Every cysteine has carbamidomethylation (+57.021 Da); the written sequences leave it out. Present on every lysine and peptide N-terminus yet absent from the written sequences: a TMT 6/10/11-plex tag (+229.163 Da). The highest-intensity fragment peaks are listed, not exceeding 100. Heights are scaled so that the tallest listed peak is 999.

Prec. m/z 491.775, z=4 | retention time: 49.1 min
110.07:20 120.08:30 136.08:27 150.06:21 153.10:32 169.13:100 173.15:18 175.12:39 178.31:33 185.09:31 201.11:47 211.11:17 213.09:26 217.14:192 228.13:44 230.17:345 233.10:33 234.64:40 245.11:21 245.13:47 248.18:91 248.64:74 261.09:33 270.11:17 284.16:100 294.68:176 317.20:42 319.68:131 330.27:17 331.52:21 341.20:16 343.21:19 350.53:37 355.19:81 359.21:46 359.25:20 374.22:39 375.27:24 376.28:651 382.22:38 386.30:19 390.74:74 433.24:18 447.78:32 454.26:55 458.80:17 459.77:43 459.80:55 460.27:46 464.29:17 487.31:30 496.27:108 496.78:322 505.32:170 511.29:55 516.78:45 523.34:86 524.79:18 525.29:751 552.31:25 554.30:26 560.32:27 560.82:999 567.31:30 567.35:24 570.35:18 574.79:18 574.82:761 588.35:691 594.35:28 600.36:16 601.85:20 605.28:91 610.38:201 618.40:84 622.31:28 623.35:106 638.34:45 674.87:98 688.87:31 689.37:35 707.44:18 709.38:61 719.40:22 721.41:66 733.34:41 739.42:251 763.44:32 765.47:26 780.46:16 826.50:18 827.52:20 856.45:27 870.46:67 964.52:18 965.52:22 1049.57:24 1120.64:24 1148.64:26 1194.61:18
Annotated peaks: 376.28 [y1 +K]; 588.35 [y3 +PD]; 294.68 [y3++]; 719.40 [y4 +M]; 317.20 [b1 +S]; 454.26 [b2 +H]; 567.35 [b3 +L]; 780.46 [b5 +GR]; 390.74 [b5++]; 496.78 [b7++ +PD]; 331.52 [b7+++]; 1049.57 [b8 +G]; 525.29 [b8++]; 350.53 [b8+++]; 1148.64 [b9 +V]; 574.82 [b9++]; 623.35 [b10++ +P]; 688.87 [b11++ +M]; 359.25 [y1-NH3]; 570.35 [y3-H2O]; 763.44 [b5-NH3]; 382.22 [b5-NH3++]; 516.78 [b8-NH3++]; 1120.64 [a9]; 185.09 [internal PD-CO]; 213.09 [internal PD]; 270.11 [internal PDG]; 110.07 [imm(H)]; 230.17 [intact tag]; 689.37 [b11++ iso1]
Proposed sequence: SHLGRPDGVPMPDK (99%)
Formula: C80[13C]8H144N22[15N]2O24S; Cleavages seen: 10 of 13; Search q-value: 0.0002; Protein match: Phosphoglycerate kinase 1 (Pgk1, P09411); Specificity: one end was not made by the enzyme

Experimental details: Sampled organism(s): Mus musculus. Sample conditions: material: jejunal tissue. enzyme=trypsin. The mass spectrometer used was Orbitrap Fusion Lumos, with HCD as the fragmentation method.